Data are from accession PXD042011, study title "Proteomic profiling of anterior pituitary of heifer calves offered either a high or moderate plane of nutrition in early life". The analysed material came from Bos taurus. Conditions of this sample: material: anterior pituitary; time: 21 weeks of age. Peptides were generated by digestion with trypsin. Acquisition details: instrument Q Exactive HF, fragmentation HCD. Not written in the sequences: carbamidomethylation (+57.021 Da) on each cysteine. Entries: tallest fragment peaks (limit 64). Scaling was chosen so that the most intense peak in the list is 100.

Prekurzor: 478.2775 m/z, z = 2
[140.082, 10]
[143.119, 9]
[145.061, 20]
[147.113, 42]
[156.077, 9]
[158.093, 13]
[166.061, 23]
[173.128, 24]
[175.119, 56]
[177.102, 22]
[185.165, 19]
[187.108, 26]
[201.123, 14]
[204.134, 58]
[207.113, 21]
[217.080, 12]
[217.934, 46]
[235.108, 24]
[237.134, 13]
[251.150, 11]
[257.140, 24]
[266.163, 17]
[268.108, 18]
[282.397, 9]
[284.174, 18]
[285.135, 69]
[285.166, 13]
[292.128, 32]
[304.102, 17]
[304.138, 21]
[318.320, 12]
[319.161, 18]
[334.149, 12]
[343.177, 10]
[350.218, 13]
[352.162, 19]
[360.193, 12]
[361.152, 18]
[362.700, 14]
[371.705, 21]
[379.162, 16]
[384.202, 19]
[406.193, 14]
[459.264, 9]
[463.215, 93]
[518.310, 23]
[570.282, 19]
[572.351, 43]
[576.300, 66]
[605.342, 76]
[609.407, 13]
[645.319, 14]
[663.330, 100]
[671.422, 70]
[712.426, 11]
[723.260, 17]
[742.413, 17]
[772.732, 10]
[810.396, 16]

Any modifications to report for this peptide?
No reportable modification.

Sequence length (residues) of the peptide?
It contains 8 residues.

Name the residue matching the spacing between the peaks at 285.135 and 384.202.
The two peaks differ by 99.067; this matches valine (V), residue mass 99.068.

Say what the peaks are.
175.119 [y1 +R], 360.193 [y3 +AN], 459.264 [y4 +V], 572.351 [y5 +L], 671.422 [y6 +V], 285.135 [b2 +FH], 384.202 [b3 +V], 158.093 [y1-NH3], 343.177 [y3-NH3], 257.140 [a2], 350.218 [internal HVL]

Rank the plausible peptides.
FHVLVANR 99%
Probably co-isolated: SGFSLGSDGK/2 at m/z 477.73, with 145.061 [b2], 147.113 [y1], 204.134 [y2], 292.128 [b3], 319.161 [y3], 379.162 [b4], 406.193 [y4], 463.215 [y5], 576.300 [y6], 663.330 [y7], 810.396 [y8]